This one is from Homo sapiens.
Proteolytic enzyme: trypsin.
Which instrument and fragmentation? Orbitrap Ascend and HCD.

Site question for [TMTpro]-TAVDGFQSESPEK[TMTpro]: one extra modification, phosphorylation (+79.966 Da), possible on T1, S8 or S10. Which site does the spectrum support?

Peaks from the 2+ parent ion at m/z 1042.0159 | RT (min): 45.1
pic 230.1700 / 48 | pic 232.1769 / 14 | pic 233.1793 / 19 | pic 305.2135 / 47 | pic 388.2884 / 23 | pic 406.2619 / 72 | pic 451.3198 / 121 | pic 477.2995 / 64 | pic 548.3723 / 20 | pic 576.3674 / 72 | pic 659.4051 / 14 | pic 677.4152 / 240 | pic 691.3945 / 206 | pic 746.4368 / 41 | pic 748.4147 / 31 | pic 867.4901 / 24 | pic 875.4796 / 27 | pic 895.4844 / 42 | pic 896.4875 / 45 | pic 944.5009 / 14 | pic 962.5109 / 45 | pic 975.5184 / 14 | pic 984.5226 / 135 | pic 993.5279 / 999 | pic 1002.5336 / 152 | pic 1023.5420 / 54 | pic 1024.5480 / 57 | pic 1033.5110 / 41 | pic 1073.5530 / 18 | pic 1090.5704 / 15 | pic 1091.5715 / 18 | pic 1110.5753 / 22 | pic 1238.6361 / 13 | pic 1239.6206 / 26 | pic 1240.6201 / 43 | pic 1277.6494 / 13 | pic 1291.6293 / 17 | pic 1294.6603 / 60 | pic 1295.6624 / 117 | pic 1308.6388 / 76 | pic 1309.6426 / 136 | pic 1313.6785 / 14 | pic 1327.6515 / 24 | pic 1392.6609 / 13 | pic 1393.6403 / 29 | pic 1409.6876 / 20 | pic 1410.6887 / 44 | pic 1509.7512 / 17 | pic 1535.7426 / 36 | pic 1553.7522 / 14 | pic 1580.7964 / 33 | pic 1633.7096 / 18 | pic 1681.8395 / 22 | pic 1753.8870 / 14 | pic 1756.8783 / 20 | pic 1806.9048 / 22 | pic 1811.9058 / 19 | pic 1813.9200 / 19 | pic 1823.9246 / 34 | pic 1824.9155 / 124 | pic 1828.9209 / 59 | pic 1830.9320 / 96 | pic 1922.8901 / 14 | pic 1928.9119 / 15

The ions b8 at 1110.5753 and b9 at 1239.6206 fit S10 and not S8. b1 at 406.2619, b3 at 576.3674 and b4 at 691.3945: consistent with S10, not with T1. The location is S10: [TMTpro]-TAVDGFQSES[Phospho]PEK[TMTpro].

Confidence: 99%
Assigned peaks: 305.2135 [cleaved tag], 406.2619 [b1], 451.3198 [y1], 477.2995 [b2], 548.3723 [a3], 576.3674 [b3], 659.4051 [y3-18], 677.4152 [y3], 691.3945 [b4], 746.4368 [y4-98], 748.4147 [b5], 867.4901 [a6], 875.4796 [y5-98], 895.4844 [b6], 896.4875 [b6+i], 962.5109 [y6-98], 1023.5420 [b7], 1024.5480 [b7+i], 1033.5110 [parent-17^2], 1090.5704 [y7-98], 1091.5715 [y7-98+i], 1110.5753 [b8], 1239.6206 [b9], 1294.6603 [y9-98], 1308.6388 [b10-98], 1409.6876 [y10-98]